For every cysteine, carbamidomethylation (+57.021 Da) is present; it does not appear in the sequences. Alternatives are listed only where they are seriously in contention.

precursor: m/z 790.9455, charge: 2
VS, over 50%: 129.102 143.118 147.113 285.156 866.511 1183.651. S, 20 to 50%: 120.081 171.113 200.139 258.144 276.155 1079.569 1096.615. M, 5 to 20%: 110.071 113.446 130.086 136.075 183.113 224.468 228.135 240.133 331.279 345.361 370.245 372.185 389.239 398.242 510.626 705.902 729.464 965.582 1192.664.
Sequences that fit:
  GLNLSMVHQVLIEK | high, 99%
PTMs: none | Formula: C70H121N19O20S | Precursor mass error: +0.5 ppm | Source protein: Carbamoyl phosphate synthase arginine-specific large chain (carB, A0A060HEI9) | Measured neutral mass: 1579.876 Da
Annotation: 147.11 [y1]; 276.16 [y2]; 389.24 [y3]; 866.51 [y7]; 965.58 [y8]; 1096.62 [y9]; 1183.65 [y10]; 705.90 [y12(2+)]; 171.11 [b2]; 285.16 [b3]; 398.24 [b4]; 1079.57 [b10]; 1192.66 [b11]; 129.10 [y1-H2O]; 130.09 [y1-NH3]; 258.14 [y2-H2O]; 143.12 [a2]; 370.25 [a4]; 200.14 [internal-LN-CO]; 228.14 [internal-LN]; 110.07 [immonium H]

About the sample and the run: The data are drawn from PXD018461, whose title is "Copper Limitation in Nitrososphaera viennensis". The sample was prepared from Nitrososphaera viennensis EN76. Sample conditions: strain: EN76; material: cells; treatment: copper limitation (TETA chelator); time: 13 days; extract: TRIzol protein extract. Peptides were generated by digestion with trypsin. Recorded on Q Exactive Plus. Note that fragments of known charge are reported as if singly charged.